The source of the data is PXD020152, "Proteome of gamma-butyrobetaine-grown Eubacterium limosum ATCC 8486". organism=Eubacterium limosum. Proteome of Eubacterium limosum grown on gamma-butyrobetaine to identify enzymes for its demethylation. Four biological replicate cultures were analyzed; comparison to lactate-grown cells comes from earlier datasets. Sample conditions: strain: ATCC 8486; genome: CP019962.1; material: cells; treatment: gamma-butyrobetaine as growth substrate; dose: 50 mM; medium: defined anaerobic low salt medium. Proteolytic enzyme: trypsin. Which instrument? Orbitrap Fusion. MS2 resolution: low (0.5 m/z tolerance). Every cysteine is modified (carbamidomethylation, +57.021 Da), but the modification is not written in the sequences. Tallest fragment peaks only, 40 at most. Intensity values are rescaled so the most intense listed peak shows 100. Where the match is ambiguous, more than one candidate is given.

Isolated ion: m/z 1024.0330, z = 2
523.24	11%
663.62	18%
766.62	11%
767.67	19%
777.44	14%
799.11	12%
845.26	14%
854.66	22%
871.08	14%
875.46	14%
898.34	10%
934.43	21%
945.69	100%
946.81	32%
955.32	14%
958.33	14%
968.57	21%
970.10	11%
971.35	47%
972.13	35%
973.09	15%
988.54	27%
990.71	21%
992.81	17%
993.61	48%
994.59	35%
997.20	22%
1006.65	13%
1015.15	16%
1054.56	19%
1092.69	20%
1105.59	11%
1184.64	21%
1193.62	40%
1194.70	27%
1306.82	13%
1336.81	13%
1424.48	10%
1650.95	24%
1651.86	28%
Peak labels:
663.62 → y7
777.44 → y8
993.61 → y10
1092.69 → y11
1193.62 → y12
1306.82 → y13
1650.95 → y17
854.66 → b9
1054.56 → b11
875.46 → y9-17 or y18^2
1015.15 → prec-18^2
994.59 → y10 M+1
1194.70 → y12 M+1
1651.86 → y17 M+1
Peptide call: LLAVGGDDITVTDNGVTSTAK
Confidence in the match: 90%
PTMs: none
Formula: C86H147N23O34
Share of listed intensity explained: 38%
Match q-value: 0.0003
Measured neutral mass: 2046.051 Da
Residues whose order the peaks leave open: L1-V4, G5-D8, T12-D13, G15-K21